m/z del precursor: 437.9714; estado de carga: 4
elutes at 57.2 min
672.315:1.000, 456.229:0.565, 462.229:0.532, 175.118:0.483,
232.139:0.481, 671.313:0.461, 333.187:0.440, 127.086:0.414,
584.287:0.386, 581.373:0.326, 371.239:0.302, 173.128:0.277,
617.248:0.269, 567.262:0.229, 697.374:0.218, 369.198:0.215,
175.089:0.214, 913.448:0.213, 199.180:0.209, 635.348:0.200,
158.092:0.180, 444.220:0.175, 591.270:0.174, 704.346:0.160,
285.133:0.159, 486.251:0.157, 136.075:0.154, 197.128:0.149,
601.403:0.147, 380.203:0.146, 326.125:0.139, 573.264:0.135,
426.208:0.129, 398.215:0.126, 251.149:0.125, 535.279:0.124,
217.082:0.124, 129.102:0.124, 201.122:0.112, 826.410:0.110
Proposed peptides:
1. GMHFLHLSEIQSHGR: very high, 99%
Chemical formula: C76H117N25O21S
Monoisotopic mass: 1747.8577 Da
Share of listed intensity explained: 39%
Protein: Guanylate cyclase (MEDL_20073, A0A8S3RGD5)
Organism: Mytilus edulis
Neutral mass: 1747.856 Da
Order not fixed by the main ion series: G1-H3, F4-L7
Peak identities: y1-NH3 (158.092); y1 (175.118); y2 (232.139); b3 (326.125); y3 (369.198); internal HFL (398.215); y4 (456.229); b8++ (462.229); internal HFLH (535.279); y5-NH3 (567.262); y5 (584.287); y6 (697.374); y7 (826.410); y8 (913.448)

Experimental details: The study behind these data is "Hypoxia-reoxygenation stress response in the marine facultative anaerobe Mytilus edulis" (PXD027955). organism=Mytilus edulis. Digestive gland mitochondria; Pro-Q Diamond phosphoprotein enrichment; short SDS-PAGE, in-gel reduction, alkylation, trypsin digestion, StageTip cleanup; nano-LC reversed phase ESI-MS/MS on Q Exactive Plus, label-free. Conditions of this sample: material: digestive gland mitochondria; extract: phosphoprotein enrichment; treatment: hypoxia-reoxygenation (10 min anoxia, 15 min reoxygenation). Protease: trypsin.